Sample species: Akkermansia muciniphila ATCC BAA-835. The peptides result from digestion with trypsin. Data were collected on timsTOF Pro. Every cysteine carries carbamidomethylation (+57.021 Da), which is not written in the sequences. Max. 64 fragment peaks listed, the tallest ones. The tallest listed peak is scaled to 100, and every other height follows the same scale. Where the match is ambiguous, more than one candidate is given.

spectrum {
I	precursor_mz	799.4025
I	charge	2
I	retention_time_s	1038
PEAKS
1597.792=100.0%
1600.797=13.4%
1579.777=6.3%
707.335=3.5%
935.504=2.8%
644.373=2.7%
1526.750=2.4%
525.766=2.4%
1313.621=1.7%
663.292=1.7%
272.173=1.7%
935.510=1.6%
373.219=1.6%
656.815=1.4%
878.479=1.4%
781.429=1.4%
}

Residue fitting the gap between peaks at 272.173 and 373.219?
They sit 101.046 apart, and that matches threonine (T) (residue mass 101.048).

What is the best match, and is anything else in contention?
ALTFDDGPHGTLTPR
Posterior probability: 0.99
Other contenders: none in contention

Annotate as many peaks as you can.
ion	m/z
parent	1597.792
y13(2+)	707.335
y9	935.504
y6	644.373
y14	1526.750
y10(2+)	525.766
b6	663.292
y2	272.173
y3	373.219
y12(2+)	656.815
y8	878.479
y7	781.429

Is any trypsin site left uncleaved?
Count: 0.

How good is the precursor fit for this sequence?
That is an error of +0.5 ppm, since the calculated m/z is 799.4021.

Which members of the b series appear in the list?
b6.

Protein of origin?
Polysaccharide deacetylase (Amuc_1500, B2UL49), residues 92 to 106.